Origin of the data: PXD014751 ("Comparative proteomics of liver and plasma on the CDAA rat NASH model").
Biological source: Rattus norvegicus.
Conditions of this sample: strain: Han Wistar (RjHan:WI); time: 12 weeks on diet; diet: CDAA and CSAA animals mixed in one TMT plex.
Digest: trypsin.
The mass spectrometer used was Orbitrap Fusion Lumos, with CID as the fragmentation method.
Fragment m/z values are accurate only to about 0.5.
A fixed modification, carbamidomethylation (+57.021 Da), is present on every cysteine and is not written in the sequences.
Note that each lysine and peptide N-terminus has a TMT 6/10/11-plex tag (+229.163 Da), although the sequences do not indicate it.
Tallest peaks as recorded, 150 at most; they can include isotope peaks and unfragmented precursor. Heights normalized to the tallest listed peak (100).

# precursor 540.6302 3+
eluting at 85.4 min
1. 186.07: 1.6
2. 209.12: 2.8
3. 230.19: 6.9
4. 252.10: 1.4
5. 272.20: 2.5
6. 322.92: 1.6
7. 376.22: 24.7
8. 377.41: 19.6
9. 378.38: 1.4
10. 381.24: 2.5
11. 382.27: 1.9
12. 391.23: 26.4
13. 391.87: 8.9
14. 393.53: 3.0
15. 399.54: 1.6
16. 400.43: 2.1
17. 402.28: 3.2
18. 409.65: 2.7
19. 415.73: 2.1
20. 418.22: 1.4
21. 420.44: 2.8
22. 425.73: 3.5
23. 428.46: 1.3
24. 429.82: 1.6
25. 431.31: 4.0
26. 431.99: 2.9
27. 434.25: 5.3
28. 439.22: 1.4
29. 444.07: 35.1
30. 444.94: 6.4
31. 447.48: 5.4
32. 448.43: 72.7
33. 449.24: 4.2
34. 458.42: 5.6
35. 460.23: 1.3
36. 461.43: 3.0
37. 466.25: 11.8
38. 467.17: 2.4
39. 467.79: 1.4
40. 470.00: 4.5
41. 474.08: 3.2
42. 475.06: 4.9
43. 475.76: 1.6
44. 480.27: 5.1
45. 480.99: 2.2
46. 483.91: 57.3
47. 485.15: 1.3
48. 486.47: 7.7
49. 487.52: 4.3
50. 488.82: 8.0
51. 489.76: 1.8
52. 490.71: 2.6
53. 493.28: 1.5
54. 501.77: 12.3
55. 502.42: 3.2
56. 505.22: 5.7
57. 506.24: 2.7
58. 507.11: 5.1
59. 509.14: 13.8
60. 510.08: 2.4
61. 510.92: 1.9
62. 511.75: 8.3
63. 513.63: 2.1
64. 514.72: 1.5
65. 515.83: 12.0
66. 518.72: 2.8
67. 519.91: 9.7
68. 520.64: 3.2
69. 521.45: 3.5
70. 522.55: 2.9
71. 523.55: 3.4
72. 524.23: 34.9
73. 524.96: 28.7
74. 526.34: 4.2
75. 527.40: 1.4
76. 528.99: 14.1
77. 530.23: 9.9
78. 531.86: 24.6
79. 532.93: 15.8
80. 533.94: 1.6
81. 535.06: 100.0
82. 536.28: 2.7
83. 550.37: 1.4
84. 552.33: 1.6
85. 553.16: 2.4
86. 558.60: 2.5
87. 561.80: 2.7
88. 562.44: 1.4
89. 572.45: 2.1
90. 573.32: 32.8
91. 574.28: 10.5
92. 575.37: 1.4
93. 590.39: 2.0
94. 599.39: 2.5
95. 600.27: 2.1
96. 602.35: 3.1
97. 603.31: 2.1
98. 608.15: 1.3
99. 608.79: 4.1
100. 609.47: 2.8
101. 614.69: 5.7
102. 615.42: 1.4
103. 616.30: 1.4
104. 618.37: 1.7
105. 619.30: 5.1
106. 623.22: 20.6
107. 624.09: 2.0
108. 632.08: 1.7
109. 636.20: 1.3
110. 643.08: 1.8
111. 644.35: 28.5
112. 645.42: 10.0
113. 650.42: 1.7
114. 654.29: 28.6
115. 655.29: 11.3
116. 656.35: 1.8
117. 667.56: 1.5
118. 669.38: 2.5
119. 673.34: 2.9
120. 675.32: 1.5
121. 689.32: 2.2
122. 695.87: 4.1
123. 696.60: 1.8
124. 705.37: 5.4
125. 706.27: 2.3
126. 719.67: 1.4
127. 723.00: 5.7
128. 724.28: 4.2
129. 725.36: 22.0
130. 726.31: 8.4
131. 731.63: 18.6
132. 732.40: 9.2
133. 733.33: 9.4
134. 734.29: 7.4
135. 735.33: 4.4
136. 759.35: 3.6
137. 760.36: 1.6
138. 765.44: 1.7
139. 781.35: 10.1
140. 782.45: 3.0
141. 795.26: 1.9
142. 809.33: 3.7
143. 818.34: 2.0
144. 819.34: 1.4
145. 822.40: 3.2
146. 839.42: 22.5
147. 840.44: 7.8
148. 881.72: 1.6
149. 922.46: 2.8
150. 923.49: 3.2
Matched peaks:
mz,ion
376.22,y1
654.29,y3
725.36,y4
839.42,y5
488.82,y6++
524.23,y7++
444.07,b2
573.32,b3
644.35,b4
781.35,b5
391.23,b5++
448.43,b6++
483.91,b7++
623.22,b9++
444.94,b2 isotope
574.28,b3 isotope
655.29,y3 isotope
726.31,y4 isotope
782.45,b5 isotope
840.44,y5 isotope
Call: TIEAHNADYK
Estimated probability: 0.99
Calculated monoisotopic mass: 1618.8721 Da
Share of listed intensity explained: 42%
Bonds covered: 7 of 9
Taxon: Rattus norvegicus
Measured neutral mass: 1618.869 Da
Order not shown by the fragments: T1-I2, D8-Y9